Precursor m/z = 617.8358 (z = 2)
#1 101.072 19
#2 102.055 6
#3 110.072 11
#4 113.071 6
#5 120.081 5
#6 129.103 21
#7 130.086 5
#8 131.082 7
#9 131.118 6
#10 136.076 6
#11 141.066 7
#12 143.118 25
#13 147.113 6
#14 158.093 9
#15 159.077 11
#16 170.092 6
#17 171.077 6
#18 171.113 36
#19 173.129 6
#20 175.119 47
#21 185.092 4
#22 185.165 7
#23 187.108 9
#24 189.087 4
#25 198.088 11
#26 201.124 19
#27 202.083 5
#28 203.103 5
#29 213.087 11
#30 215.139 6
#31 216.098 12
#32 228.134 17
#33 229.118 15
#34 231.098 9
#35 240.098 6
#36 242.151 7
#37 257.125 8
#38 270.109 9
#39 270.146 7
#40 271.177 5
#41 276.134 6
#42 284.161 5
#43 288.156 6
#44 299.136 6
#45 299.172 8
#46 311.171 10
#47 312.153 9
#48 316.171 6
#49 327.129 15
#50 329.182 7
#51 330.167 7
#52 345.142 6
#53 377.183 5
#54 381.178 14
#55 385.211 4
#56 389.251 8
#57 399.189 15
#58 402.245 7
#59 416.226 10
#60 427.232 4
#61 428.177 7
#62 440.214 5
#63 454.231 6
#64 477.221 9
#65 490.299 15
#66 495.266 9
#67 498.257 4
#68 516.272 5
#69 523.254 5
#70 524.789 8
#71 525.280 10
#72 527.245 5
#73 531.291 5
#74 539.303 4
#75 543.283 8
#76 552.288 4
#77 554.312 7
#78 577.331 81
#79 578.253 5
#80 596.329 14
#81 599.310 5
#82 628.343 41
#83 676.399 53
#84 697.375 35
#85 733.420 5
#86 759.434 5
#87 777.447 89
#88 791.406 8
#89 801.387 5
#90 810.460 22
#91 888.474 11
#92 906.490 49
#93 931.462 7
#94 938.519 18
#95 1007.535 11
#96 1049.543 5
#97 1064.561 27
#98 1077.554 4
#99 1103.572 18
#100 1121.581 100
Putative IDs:
1. IGGTETVSTTLR, probability 0.99
Chemical formula: C51H91N15O20
Precursor mass error: +0.5 ppm
Matched intensity: 61%
Backbone bonds with an ion: 10 of 11
Organism: Homo sapiens
Precursor neutral mass: 1233.657 Da
Explained peaks:
| m/z | ion |
|---|---|
| 102.055 | Imm-E |
| 131.082 | internal GT-CO |
| 141.066 | internal GT-H2O |
| 143.118 | a2 |
| 158.093 | y1-NH3 |
| 159.077 | internal GT |
| 171.077 | internal ST-H2O |
| 171.113 | b2 |
| 173.129 | internal TV-CO |
| 175.119 | y1 |
| 185.092 | internal TT-H2O |
| 187.108 | internal VS |
| 189.087 | internal ST |
| 198.088 | internal GGT-H2O |
| 201.124 | internal TV |
| 203.103 | internal TT |
| 213.087 | internal TE-H2O |
| 215.139 | internal TL |
| 216.098 | internal GGT |
| 228.134 | b3 |
| 231.098 | internal TE |
| 270.146 | internal TVS-H2O |
| 271.177 | y2-NH3 |
| 288.156 | internal TVS |
| 311.171 | b4-H2O |
| 312.153 | internal ETV-H2O |
| 329.182 | b4 |
| 330.167 | internal ETV |
| 345.142 | internal GGTE |
| 389.251 | y3 |
| 440.214 | b5-H2O |
| 490.299 | y4 |
| 495.266 | y9-H2O^2 |
| 552.288 | y11-H2O^2 |
| 577.331 | y5 |
| 676.399 | y6 |
| 759.434 | y7-H2O |
| 777.447 | y7 |
| 888.474 | y8-H2O |
| 906.490 | y8 |
| 1007.535 | y9 |
| 1064.561 | y10 |
| 1103.572 | y11-H2O |
| 1121.581 | y11 |

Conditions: The biological material was derived from Homo sapiens. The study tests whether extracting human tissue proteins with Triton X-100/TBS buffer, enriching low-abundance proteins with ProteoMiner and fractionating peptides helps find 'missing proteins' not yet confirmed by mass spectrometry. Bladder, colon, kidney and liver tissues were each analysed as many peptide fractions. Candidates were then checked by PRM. The sample: material: liver tissue; method: LC-MS/MS, Q Exactive HF. Fragmentation type: HCD.